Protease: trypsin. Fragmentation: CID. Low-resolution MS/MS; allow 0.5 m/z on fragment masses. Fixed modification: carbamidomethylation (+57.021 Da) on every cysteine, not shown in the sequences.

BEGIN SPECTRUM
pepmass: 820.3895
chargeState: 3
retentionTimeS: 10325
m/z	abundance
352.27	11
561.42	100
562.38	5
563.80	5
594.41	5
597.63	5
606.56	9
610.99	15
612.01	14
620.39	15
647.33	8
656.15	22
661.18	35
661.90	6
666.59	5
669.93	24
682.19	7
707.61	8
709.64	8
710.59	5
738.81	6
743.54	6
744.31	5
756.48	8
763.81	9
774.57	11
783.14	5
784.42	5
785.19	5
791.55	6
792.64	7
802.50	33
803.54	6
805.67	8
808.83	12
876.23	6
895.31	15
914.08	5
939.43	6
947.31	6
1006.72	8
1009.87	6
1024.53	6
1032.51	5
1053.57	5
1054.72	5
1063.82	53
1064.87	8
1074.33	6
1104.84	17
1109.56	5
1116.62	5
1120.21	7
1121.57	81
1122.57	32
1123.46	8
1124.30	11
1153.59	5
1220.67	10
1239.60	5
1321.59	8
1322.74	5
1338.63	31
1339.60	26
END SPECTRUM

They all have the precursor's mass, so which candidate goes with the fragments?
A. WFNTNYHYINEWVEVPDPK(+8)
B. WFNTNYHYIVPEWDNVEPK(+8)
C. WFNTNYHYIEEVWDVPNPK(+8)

Answer: B
b and y ion matches: 9 for A, 18 for B and 9 for C.

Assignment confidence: 0.99
Identified fragments: 594.41: y5, 895.31: y7, 1024.53: y8, 1121.57: y9, 561.42: y9^2, 1220.67: y10, 610.99: y10^2, 1063.82: y17^2, 563.80: b8^2, 1239.60: b9, 620.39: b9^2, 1338.63: b10, 669.93: b10^2, 783.14: b12^2, 1104.84: b17^2, 1321.59: b10-17, 661.18: b10-18^2 or b10-17^2, 808.83: y13-18^2 or y13-17^2, 1122.57: y9 iso1, 1322.74: b10-17 iso1, 1339.60: b10 iso1